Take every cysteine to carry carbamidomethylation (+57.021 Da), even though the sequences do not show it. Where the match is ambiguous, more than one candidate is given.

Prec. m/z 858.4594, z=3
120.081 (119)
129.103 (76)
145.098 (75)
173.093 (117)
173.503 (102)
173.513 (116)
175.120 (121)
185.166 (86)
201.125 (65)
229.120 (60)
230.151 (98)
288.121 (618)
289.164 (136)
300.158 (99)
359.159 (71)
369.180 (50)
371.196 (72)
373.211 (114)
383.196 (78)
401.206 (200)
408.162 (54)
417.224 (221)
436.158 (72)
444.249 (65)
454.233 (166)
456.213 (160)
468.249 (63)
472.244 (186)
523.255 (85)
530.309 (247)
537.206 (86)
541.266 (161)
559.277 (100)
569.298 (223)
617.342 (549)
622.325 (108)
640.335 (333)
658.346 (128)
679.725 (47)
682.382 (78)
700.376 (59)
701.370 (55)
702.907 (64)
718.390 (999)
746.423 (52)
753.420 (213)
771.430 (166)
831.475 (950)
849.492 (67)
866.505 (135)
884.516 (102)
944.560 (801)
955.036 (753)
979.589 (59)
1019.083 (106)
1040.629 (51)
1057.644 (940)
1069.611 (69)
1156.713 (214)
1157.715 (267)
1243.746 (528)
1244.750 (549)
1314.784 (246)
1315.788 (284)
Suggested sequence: (ac)-MDFTKPETVLNLQNIRDELVR - tentative
Precursor neutral mass: 2572.356 Da
Ion assignments:
120.081 (119) = imm(F)
129.103 (76) = ?
145.098 (75) = ?
173.093 (117) = ?
173.503 (102) = ?
173.513 (116) = ?
175.120 (121) = y1
185.166 (86) = ?
201.125 (65) = ?
229.120 (60) = ?
230.151 (98) = ?
288.121 (618) = ?
289.164 (136) = ?
300.158 (99) = ?
359.159 (71) = ?
369.180 (50) = ?
371.196 (72) = ?
373.211 (114) = ?
383.196 (78) = ?
401.206 (200) = ?
408.162 (54) = a3
417.224 (221) = ?
436.158 (72) = b3
444.249 (65) = ?
454.233 (166) = ?
456.213 (160) = ?
468.249 (63) = ?
472.244 (186) = ?
523.255 (85) = ?
530.309 (247) = ?
537.206 (86) = b4
541.266 (161) = ?
559.277 (100) = ?
569.298 (223) = ?
617.342 (549) = ?
622.325 (108) = ?
640.335 (333) = ?
658.346 (128) = ?
679.725 (47) = ?
682.382 (78) = ?
700.376 (59) = ?
701.370 (55) = ?
702.907 (64) = ?
718.390 (999) = ?
746.423 (52) = ?
753.420 (213) = ?
771.430 (166) = ?
831.475 (950) = ?
849.492 (67) = ?
866.505 (135) = ?
884.516 (102) = ?
944.560 (801) = ?
955.036 (753) = y16(2+)
979.589 (59) = ?
1019.083 (106) = y17(2+)
1040.629 (51) = ?
1057.644 (940) = ?
1069.611 (69) = y18(2+)
1156.713 (214) = ?
1157.715 (267) = ?
1243.746 (528) = ?
1244.750 (549) = ?
1314.784 (246) = ?
1315.788 (284) = ?

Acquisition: The analysed material came from Saccharomyces cerevisiae. Sample conditions: method: nano C18 LC, Orbitrap Fusion DDA, label-free. The digest was prepared with trypsin. Fragmented using HCD.